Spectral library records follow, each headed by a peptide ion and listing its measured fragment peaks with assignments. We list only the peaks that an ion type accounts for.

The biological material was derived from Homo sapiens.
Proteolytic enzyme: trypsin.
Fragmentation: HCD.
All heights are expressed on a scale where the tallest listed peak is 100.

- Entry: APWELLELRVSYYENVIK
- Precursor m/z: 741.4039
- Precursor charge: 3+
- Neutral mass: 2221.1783
m/e | INTENSITY [%] | assignment
:--- | :--- | :---
130.088 | 5 | y1-NH3
136.076 | 6 | imm Y
141.104 | 36 | a2
147.113 | 18 | y1
159.092 | 22 | imm W
169.097 | 31 | b2
256.145 | 13 | int(PW-CO)
260.197 | 18 | y2
284.140 | 17 | int(PW)
288.136 | 3 | int(WE-CO)
316.129 | 7 | int(WE)
355.176 | 10 | b3
407.156 | 3 | int(YEN)
413.181 | 13 | int(PWE)
429.216 | 3 | int(WEL)
456.226 | 3 | y7-NH3^2+
473.307 | 4 | y4
484.219 | 9 | b4
569.311 | 3 | a5
597.305 | 5 | b5
685.367 | 4 | y16^3+
692.384 | 13 | y11^2+
710.386 | 2 | b6
717.721 | 76 | y17^3+
735.401 | 3 | precursor-H2O^3+
756.908 | 12 | y12^2+
813.449 | 27 | y13^2+
839.427 | 3 | b7
869.990 | 44 | y14^2+
928.476 | 2 | y7
932.465 | 7 | b15^2+
934.512 | 71 | y15^2+
982.001 | 3 | b16^2+
1015.504 | 3 | y8
1019.029 | 3 | y16-NH3^2+
1027.549 | 100 | y16^2+
1076.076 | 9 | y17^2+
Chance of being right: 99%

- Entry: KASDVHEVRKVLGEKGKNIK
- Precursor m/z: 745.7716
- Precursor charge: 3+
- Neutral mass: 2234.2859
m/e | INTENSITY [%] | assignment
:--- | :--- | :---
101.108 | 4 | a1
129.102 | 100 | y1-H2O
130.086 | 12 | y1-NH3
147.113 | 18 | y1
200.139 | 14 | b2
260.197 | 4 | y2
374.239 | 10 | y3
402.197 | 13 | b4
501.269 | 4 | b5
559.354 | 4 | y5
625.354 | 5 | b11^2+
679.387 | 12 | y18^3+
681.891 | 11 | b12^2+
687.452 | 3 | y6
703.068 | 16 | y19^3+
726.448 | 5 | y13-NH3^2+
734.972 | 16 | y13^2+
739.768 | 34 | precursor-H2O^3+
740.098 | 61 | precursor-NH3^3+
767.365 | 10 | b7
774.927 | 4 | b14^2+
790.978 | 3 | y14-NH3^2+
799.482 | 4 | y14^2+
838.976 | 4 | b15^2+
868.023 | 22 | y15^2+
873.508 | 12 | y8
917.559 | 16 | y16^2+
931.526 | 14 | b17^2+
975.062 | 5 | y17^2+
986.590 | 8 | y9
1010.059 | 4 | y18-NH3^2+
1018.589 | 36 | y18^2+
1045.090 | 9 | b19^2+
1045.591 | 15 | y19-NH3^2+
1054.103 | 43 | y19^2+
Chance of being right: 99%

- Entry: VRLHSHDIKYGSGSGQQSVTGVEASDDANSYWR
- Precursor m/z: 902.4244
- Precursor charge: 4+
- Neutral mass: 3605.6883
m/e | INTENSITY [%] | assignment
:--- | :--- | :---
175.119 | 16 | y1
361.199 | 18 | y2
524.261 | 13 | y3
611.289 | 16 | y4
725.346 | 17 | y5
796.375 | 27 | y6
911.400 | 23 | y7
1026.427 | 12 | y8
1113.465 | 34 | y9
1184.494 | 28 | y10
1252.049 | 14 | y24-H2O^2+
1252.535 | 28 | y24-NH3^2+
1261.048 | 100 | y24^2+
1313.534 | 53 | y11
1469.627 | 37 | y13
1570.682 | 46 | y14
1669.744 | 15 | y15
1756.770 | 19 | y16
Chance of being right: 99%